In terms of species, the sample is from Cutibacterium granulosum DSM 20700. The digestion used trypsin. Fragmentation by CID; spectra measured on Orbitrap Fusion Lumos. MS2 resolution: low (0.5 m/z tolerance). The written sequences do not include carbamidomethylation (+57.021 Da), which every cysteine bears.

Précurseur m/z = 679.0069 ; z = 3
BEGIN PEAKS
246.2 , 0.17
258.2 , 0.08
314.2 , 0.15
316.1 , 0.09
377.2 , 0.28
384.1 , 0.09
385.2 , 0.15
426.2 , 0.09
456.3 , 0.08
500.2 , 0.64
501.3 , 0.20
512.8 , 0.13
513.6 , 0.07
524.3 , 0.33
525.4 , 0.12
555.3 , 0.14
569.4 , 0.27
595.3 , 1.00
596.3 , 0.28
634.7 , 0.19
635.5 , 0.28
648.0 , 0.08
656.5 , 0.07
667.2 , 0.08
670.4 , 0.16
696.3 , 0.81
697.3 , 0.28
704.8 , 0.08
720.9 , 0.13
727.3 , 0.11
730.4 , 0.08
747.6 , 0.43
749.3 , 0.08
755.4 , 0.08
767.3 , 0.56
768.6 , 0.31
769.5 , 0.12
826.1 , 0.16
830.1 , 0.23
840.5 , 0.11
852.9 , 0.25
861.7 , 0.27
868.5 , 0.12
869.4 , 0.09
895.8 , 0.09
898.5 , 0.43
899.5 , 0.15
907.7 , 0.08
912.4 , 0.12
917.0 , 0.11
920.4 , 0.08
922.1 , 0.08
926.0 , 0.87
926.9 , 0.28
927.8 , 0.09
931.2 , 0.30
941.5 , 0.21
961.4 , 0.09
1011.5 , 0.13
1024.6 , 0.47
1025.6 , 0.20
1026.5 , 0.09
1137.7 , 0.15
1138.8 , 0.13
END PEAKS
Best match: ALEADPSAIGVLMATAM[+15.9949]MAR
Estimated probability: 95%
Runners-up: none
Modifications: oxidation on M17; Monoisotopic mass: 2033.9948 Da; Error: +2.0 ppm; Order taken from the database: A1-L2, P6-A8, G10-V11
Fragment matches: 246.2 (y(2)); 314.2 (b(3)); 377.2 (y(3)); 385.2 (b(4)); 500.2 (b(5)); 501.3 (b(5) M+1); 512.8 (b(11)++); 524.3 (y(4)); 525.4 (y(4) M+1); 569.4 (b(12)++); 595.3 (y(5)); 596.3 (y(5) M+1); 656.5 (a(7)); 670.4 (b(14)++); 696.3 (y(6)); 697.3 (y(6) M+1); 720.9 (b(15)++); 747.6 (b(16)-H2O++); 749.3 (y(7)-H2O); 755.4 (b(8)); 767.3 (y(7)); 768.6 (y(15)++); 826.1 (y(16)++); 830.1 (b(17)++); 840.5 (a(9)); 861.7 (y(17)++); 868.5 (b(9)); 898.5 (y(8)); 899.5 (y(8) M+1); 922.1 (b(19)-H2O++); 926.0 (y(18)++); 931.2 (b(19)++); 1011.5 (y(9)); 1024.6 (b(11)); 1025.6 (b(11) M+1); 1137.7 (b(12)); 1138.8 (b(12) M+1)